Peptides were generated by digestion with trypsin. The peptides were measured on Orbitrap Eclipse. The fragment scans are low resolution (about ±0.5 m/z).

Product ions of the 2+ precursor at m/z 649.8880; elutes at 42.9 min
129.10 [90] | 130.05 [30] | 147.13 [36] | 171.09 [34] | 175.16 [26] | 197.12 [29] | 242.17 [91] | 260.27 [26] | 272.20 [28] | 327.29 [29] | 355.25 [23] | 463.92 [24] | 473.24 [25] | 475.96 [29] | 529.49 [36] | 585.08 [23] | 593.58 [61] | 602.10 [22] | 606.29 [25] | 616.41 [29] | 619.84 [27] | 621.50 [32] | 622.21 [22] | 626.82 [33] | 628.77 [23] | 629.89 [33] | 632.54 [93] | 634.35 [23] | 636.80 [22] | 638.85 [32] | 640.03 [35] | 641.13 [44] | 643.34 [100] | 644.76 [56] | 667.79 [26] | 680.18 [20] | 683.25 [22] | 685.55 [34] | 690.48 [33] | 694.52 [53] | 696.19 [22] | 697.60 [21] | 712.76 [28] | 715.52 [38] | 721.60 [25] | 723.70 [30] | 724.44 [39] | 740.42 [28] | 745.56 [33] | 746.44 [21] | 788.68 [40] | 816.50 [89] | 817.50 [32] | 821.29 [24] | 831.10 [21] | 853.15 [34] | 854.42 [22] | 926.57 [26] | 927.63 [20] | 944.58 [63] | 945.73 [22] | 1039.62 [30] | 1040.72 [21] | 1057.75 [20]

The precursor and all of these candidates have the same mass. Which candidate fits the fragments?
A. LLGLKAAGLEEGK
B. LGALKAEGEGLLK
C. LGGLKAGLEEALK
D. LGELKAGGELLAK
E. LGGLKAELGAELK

Final answer: B, LGALKAEGEGLLK. Ion matches (b and y): 5 for A, 18 for B, 6 for C, 4 for D and 6 for E.

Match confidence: 0.99
Peak identities:
ion	m/z
y1-H2O	129.10
y1	147.13
b2	171.09
b3	242.17
y2	260.27
a4	327.29
b4	355.25
b10²⁺ or y9-H2O²⁺	463.92
y10²⁺	529.49
y12²⁺	593.58
y6	616.41
p-H2O²⁺	641.13
b8	740.42
y7	745.56
y7+i	746.44
y8	816.50
y8+i	817.50
b10 or y9-H2O	926.57
y9	944.58
y9+i	945.73
b11	1039.62
b11+i	1040.72
y10	1057.75